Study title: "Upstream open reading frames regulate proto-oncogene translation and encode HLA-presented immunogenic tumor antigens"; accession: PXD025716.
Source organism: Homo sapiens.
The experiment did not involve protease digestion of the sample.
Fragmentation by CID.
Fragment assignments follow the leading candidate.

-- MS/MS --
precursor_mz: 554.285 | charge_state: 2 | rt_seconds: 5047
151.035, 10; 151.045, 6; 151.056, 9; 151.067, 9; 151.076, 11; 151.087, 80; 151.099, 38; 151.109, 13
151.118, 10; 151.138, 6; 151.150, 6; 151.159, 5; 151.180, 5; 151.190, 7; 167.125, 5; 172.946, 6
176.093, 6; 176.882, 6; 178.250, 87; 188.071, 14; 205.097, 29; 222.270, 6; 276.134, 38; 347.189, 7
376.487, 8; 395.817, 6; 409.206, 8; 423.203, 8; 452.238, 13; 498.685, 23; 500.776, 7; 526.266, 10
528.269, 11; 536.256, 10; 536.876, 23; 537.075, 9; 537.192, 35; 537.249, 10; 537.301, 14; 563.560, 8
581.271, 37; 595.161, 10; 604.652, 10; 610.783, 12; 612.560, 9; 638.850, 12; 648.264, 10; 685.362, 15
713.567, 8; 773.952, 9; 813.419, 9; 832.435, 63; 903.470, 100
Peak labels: 205.097 = y1 +W | 276.134 = y2 +A | 423.203 = y3 +F | 685.362 = b6 | 832.435 = b7 +F | 903.470 = b8 +A | 452.238 = b8^2
Assignment: HYTLVAFAW
Match probability: 90%
Alternative assignments: nothing close
PTMs: none
Elemental formula: C56H74N12O12
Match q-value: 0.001
Neutral mass: 1106.555 Da
Order not fixed by the main ion series: H1-A6